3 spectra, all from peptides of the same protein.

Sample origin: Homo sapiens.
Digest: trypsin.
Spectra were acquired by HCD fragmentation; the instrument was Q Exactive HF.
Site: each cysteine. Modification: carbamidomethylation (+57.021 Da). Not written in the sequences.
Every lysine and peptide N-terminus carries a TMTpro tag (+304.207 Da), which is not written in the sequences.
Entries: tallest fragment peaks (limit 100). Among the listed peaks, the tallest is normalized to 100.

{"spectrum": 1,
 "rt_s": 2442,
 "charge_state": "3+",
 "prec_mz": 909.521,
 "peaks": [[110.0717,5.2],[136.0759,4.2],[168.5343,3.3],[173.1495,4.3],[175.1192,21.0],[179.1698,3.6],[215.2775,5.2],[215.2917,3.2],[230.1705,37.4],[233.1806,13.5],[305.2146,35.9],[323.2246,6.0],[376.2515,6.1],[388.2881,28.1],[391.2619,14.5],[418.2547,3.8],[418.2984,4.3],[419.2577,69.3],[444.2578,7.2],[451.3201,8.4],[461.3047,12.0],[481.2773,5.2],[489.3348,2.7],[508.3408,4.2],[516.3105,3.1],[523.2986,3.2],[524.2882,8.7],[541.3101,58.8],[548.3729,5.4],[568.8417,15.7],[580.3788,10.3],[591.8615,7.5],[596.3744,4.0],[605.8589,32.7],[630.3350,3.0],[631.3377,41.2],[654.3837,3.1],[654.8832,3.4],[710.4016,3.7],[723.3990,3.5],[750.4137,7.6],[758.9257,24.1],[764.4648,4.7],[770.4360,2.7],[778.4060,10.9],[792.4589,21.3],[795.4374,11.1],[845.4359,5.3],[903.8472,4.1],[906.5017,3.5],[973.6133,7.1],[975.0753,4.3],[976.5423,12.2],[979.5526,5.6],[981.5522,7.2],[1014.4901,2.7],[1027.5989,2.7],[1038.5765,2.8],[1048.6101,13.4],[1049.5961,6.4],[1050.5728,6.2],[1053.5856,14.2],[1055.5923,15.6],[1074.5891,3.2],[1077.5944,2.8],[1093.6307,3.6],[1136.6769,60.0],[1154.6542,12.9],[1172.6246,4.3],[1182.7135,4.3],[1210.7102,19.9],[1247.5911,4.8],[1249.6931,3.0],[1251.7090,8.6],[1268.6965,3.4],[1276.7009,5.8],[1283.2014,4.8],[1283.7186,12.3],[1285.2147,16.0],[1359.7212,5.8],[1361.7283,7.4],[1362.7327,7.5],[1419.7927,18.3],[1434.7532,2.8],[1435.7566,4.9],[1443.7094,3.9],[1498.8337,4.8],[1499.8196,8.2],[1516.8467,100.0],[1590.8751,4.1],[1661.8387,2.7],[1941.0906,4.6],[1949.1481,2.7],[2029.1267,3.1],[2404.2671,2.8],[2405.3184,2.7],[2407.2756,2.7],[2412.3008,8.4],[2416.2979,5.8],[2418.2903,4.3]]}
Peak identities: 175.1192 [y1+ +R] | 444.2578 [y4+ +PAT] | 541.3101 [y5+ +P] | 973.6133 [y6+ +K] | 1136.6769 [y7+ +Y] | 568.8417 [y7++] | 1251.7090 [y8+ +D] | 1419.7927 [y10+ +PA] | 710.4016 [y10++] | 1516.8467 [y11+ +P] | 758.9257 [y11++] | 1949.1481 [y12+ +K] | 975.0753 [y12++] | 1048.6101 [y13++ +F] | 1154.6542 [y15++ +PD] | 419.2577 [b1+ +N] | 516.3105 [b2+ +P] | 631.3377 [b3+ +D] | 778.4060 [b4+ +F] | 1210.7102 [b5+ +K] | 605.8589 [b5++] | 654.3837 [b6++ +P] | 1590.8751 [b9+ +PAD] | 1093.6307 [b11++ +YK] | 523.2986 [y5-H2O+] | 524.2882 [y5-NH3+] | 1498.8337 [y11-H2O+] | 1499.8196 [y11-NH3+] | 750.4137 [y11-NH3++] | 391.2619 [a1+] | 1182.7135 [a5+] | 903.8472 [precursor-NH3+++] | 580.3788 [internal-FK] | 596.3744 [internal-YK] | 792.4589 [internal-PDFK] | 976.5423 [internal-PPADYK] | 136.0759 [imm(Y)] | 305.2146 [tag ion] | 654.8832 [b6++ 13C]
Plausible peptides:
1) NPDFKPPADYKPPATR, 99%

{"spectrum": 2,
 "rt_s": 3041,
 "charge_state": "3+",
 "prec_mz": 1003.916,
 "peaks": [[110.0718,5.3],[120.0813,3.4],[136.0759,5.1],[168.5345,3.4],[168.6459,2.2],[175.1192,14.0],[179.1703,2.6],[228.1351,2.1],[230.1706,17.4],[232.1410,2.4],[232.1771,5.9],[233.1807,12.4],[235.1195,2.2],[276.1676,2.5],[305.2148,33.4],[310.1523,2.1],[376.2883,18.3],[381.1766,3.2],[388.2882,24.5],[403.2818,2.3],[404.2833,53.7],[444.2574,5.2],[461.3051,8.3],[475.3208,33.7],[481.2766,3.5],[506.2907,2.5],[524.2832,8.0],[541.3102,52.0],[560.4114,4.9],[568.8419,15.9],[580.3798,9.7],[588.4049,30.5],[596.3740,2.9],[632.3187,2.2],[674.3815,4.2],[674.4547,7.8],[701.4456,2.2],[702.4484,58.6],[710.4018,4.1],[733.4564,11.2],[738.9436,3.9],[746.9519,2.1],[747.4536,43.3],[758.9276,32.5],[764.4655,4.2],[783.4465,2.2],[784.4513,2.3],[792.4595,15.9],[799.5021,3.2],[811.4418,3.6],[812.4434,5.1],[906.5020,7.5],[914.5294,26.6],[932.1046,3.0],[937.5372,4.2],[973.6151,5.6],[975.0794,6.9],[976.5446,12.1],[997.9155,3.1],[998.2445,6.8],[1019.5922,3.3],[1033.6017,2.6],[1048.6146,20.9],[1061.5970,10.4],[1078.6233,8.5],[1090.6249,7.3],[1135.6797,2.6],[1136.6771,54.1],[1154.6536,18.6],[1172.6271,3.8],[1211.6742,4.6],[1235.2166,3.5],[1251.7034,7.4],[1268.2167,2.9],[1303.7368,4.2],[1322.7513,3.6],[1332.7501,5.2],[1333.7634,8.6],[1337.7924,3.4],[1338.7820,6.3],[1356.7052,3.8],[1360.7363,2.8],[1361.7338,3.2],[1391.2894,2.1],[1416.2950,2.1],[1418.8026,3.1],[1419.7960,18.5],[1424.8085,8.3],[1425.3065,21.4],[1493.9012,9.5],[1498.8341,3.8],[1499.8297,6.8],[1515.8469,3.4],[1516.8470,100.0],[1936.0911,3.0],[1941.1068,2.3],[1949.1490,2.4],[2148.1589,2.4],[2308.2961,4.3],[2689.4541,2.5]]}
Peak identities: 175.1192 [y1+ +R] | 276.1676 [y2+ +T] | 444.2574 [y4+ +PA] | 541.3102 [y5+ +P] | 973.6151 [y6+ +K] | 1136.6771 [y7+ +Y] | 568.8419 [y7++] | 1251.7034 [y8+ +D] | 1322.7513 [y9+ +A] | 1419.7960 [y10+ +P] | 710.4018 [y10++] | 1516.8470 [y11+ +P] | 758.9276 [y11++] | 1949.1490 [y12+ +K] | 975.0794 [y12++] | 1048.6146 [y13++ +F] | 2308.2961 [y15+ +PD] | 1154.6536 [y15++] | 1211.6742 [y16++ +N] | 1268.2167 [y17++ +L] | 1303.7368 [y18++ +A] | 404.2833 [b1+ +V] | 475.3208 [b2+ +A] | 588.4049 [b3+ +L] | 702.4484 [b4+ +N] | 799.5021 [b5+ +P] | 914.5294 [b6+ +D] | 1061.5970 [b7+ +F] | 1493.9012 [b8+ +K] | 747.4536 [b8++] | 937.5372 [b12++] | 1235.2166 [b14++ +YK] | 524.2832 [y5-NH3+] | 1498.8341 [y11-H2O+] | 1499.8297 [y11-NH3+] | 738.9436 [b8-NH3++] | 376.2883 [a1+] | 560.4114 [a3+] | 674.4547 [a4+] | 1033.6017 [a7+] | 997.9155 [precursor-H2O+++] | 998.2445 [precursor-NH3+++] | 228.1351 [internal-LN] | 381.1766 [internal-PPAD] | 580.3798 [internal-FK] | 596.3740 [internal-YK] | 792.4595 [internal-PDFK] | 976.5446 [internal-PPADYK] | 120.0813 [imm(F)] | 136.0759 [imm(Y)] | 305.2148 [tag ion]
Plausible peptides:
1) VALNPDFKPPADYKPPATR, 99%

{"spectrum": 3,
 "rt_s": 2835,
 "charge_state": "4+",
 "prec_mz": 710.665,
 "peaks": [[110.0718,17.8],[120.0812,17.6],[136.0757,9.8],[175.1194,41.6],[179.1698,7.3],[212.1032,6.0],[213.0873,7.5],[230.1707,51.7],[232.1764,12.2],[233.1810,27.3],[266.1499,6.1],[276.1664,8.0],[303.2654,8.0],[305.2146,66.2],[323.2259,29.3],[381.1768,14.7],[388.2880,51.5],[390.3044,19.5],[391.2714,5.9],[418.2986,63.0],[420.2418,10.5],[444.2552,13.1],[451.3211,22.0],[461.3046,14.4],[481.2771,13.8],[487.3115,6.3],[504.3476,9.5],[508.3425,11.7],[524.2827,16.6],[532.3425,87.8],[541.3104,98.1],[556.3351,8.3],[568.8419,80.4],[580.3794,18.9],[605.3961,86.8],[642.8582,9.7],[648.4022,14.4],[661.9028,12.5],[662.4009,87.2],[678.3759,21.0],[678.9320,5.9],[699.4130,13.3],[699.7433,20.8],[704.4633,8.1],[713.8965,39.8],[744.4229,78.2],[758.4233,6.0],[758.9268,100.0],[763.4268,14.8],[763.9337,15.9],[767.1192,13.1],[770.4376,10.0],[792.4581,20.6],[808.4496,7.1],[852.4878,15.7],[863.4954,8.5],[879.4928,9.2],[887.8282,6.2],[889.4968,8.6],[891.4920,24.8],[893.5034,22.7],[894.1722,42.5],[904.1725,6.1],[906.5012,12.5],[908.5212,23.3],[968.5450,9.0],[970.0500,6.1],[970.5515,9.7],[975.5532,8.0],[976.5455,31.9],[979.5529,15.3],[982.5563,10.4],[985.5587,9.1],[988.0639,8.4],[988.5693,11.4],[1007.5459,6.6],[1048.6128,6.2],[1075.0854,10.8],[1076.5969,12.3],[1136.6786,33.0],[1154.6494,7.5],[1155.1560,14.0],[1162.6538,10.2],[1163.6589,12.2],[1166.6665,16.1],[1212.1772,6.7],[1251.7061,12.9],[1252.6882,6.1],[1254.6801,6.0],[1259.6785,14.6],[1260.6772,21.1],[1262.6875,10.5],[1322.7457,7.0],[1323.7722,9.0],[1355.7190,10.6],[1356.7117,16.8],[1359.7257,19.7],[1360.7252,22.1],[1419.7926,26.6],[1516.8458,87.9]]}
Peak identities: 175.1194 [y1+ +R] | 276.1664 [y2+ +T] | 444.2552 [y4+ +PA] | 541.3104 [y5+ +P] | 487.3115 [y6++ +K] | 1136.6786 [y7+ +Y] | 568.8419 [y7++] | 1251.7061 [y8+ +D] | 1322.7457 [y9+ +A] | 1419.7926 [y10+ +P] | 1516.8458 [y11+ +P] | 758.9268 [y11++] | 1048.6128 [y13++ +FK] | 699.4130 [y13+++] | 1154.6494 [y15++ +PD] | 418.2986 [b1+ +L] | 532.3425 [b2+ +N] | 744.4229 [b4+ +PD] | 891.4920 [b5+ +F] | 662.4009 [b6++ +K] | 852.4878 [b10++] | 767.1192 [b12+++ +YK] | 524.2827 [y5-NH3+] | 390.3044 [a1+] | 504.3476 [a2+] | 863.4954 [a5+] | 212.1032 [internal-NP] | 213.0873 [internal-PD] | 266.1499 [internal-PPA] | 381.1768 [internal-PPAD] | 580.3794 [internal-FK] | 792.4581 [internal-PDFK] | 808.4496 [internal-DYKP] | 879.4928 [internal-PADYK] | 976.5455 [internal-PPADYK] | 120.0812 [imm(F)] | 136.0757 [imm(Y)] | 305.2146 [tag ion] | 699.7433 [y13+++ 13C] | 1155.1560 [y15++ 13C]
Plausible peptides:
1) LNPDFKPPADYKPPATR, 99%

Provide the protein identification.
Splicing factor 1 (SF1, Q15637).

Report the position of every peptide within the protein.
VALNPDFKPPADYKPPATR (117-135), LNPDFKPPADYKPPATR (119-135), NPDFKPPADYKPPATR (120-135).

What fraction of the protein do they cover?
The protein has 639 residues and they cover 19 of them (3%).